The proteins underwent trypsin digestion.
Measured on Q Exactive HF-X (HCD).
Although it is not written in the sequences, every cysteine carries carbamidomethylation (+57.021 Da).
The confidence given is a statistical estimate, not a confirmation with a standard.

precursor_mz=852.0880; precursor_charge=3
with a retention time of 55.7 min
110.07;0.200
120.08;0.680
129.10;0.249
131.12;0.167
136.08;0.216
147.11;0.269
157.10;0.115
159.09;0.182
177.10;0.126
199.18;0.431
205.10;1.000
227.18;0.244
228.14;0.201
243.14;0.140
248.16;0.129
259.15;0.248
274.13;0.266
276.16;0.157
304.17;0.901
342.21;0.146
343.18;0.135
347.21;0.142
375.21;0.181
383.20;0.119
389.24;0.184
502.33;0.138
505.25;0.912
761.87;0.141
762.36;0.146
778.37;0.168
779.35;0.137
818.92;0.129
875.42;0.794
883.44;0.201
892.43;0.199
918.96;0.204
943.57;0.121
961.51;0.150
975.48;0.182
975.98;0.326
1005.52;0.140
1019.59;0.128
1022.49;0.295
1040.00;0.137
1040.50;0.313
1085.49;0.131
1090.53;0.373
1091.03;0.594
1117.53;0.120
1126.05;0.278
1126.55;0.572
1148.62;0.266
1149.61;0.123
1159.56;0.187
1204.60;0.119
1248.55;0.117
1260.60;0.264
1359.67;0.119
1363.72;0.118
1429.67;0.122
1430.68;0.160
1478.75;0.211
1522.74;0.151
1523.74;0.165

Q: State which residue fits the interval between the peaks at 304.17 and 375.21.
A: Peak-to-peak difference 71.04; matches alanine (A), residue mass 71.04.

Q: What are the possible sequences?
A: FGVATENAEIYVTHFPCLPCTK (prob. 99%)

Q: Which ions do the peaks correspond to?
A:
  110.07 immonium H
  120.08 immonium F
  129.10 y1-H2O
  136.08 immonium Y
  147.11 y1
  157.10 GV internal
  177.10 a2
  205.10 b2
  228.14 GVA internal
  243.14 EI internal
  248.16 y2
  274.13 CL internal
  304.17 b3
  347.21 a4
  375.21 b4
  505.25 y4
  761.87 y12^2+
  778.37 y6
  875.42 y7
  975.48 y16^2+
  975.98 y16^2+ iso1
  1022.49 y8
  1040.00 y17^2+
  1040.50 y17^2+ iso1
  1090.53 y18^2+
  1091.03 y18^2+ iso1
  1117.53 y19-NH3^2+
  1126.05 y19^2+
  1159.56 y9
  1260.60 y10
  1359.67 y11
  1522.74 y12
  1523.74 y12 iso1

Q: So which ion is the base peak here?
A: At m/z 205.10: b2, corresponding to the first 2 residues (FG), charge 1+.